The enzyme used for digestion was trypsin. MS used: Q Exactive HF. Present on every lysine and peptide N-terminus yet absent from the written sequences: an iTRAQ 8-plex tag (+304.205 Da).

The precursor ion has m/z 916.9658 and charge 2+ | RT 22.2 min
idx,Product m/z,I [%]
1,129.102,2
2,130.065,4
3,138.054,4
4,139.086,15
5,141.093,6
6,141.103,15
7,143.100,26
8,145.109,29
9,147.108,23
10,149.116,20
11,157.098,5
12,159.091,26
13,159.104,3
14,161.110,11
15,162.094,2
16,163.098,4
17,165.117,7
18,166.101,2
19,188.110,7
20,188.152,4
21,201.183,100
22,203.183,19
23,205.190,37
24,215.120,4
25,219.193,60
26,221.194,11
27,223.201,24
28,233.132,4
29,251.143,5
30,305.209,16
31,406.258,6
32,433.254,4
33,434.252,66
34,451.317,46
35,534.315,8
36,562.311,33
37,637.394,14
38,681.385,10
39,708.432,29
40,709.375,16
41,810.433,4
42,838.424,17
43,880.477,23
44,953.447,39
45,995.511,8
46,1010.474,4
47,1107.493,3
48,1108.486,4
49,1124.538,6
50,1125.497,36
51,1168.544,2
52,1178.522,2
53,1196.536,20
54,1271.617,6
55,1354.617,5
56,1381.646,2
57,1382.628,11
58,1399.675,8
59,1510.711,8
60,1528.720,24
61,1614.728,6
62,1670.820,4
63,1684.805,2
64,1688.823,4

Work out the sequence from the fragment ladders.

In neutral form, the 2+ precursor at m/z 916.9658 has a mass of 1831.917 Da.

Take water plus a proton (19.018) as the start and read the y series from the C-terminus:
y1 451.317: +432.299 = K(+304.21)
y2 637.394: +186.077 = W
y3 708.432: +71.038 = A
y5 880.477: +172.045 = a gap (could be D + G, in either order)
y6 995.511: +115.034 = D
y7 1124.538: +129.027 = E
y8 1271.617: +147.079 = F
y9 1399.675: +128.058 = Q
Gap between the last y ion and the whole peptide (MH+): 433.25 = E with the terminal +304.21

b series, reading in from the N-terminus, initial value a proton (1.007):
b1 434.252: +433.245 = E with the terminal +304.21
b2 562.311: +128.059 = Q
b3 709.375: +147.064 = F
b4 838.424: +129.049 = E
b5 953.447: +115.023 = D
b6 1010.474: +57.027 = G
b7 1125.497: +115.023 = D
b8 1196.536: +71.039 = A
b9 1382.628: +186.092 = W
From the end of the b ladder to the whole peptide (MH+, less water): 432.29 = K(+304.21)

The peptide comes out as EQFEDGDAWK, calculated mass 1831.920 Da.

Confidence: 0.99
Identified fragments: 159.091 = imm W, 305.209 = intact tag, 406.258 = a1, 434.252 = b1, 451.317 = y1, 534.315 = a2, 562.311 = b2, 637.394 = y2, 681.385 = a3, 708.432 = y3, 709.375 = b3, 810.433 = a4, 838.424 = b4, 880.477 = y5, 953.447 = b5, 995.511 = y6, 1010.474 = b6, 1107.493 = b7-18, 1108.486 = b7-17, 1124.538 = y7, 1125.497 = b7, 1168.544 = a8, 1178.522 = b8-18, 1196.536 = b8, 1271.617 = y8, 1354.617 = a9, 1381.646 = y9-18, 1382.628 = b9, 1399.675 = y9